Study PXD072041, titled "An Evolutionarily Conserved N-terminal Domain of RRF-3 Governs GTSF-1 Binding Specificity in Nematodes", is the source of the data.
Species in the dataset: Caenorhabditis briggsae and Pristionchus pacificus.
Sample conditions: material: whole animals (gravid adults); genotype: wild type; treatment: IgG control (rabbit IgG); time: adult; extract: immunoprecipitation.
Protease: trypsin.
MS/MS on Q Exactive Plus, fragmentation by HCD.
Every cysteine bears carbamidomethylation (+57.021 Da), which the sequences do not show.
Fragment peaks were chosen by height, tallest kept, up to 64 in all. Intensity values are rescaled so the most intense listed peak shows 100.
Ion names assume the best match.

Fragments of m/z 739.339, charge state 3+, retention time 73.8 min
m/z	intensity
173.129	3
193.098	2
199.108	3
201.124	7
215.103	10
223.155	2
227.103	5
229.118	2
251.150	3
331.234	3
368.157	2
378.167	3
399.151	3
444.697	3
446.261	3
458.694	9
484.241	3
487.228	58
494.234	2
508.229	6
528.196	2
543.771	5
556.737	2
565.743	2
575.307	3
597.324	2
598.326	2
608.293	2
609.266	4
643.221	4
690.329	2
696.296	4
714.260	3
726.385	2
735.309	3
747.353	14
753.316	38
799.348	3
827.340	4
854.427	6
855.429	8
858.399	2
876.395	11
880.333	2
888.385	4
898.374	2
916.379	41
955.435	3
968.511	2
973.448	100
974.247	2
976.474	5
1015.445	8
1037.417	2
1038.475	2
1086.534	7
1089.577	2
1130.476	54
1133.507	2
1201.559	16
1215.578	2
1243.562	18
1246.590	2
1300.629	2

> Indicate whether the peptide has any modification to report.
No modification to report.

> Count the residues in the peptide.
A total of 21 residues.

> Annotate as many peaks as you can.
y3 331.23
y4 446.26
y5 575.31
y6 690.33
y7 747.35
y8 876.40
y9 973.45
y9^2 487.23
y10 1086.53
y10^2 543.77
y11 1201.56
y12 1300.63
b2 251.15
b5 494.23
b6 609.27
b7 696.30
b8 753.32
b9 916.38
b9^2 458.69
b10 1015.45
b10^2 508.23
b11 1130.48
b11^2 565.74
b12 1243.56
y9-H2O 955.44
b8-H2O 735.31
b8-H2O^2 368.16
b9-H2O 898.37
b11-H2O^2 556.74
a2 223.16
a9 888.39
int(PE-CO) 199.11
int(DL-CO) 201.12
int(VD) 215.10
int(PE) 227.10
int(DL) 229.12
int(YVD) 378.17
int(PEGD) 399.15
int(PEGDE) 528.20
int(PEGDED) 643.22

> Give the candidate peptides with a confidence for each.
HIGADDSGYVDLPEGDEDALK
Probability correct: 99%

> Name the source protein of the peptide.
Cpl-1 (WBGene00099255, A0A2A6C9T1, Pristionchus pacificus), residues 228 to 248.

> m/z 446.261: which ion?
The ion y4 accounts for m/z 446.261: the last 4 residues (DALK), charge 1+.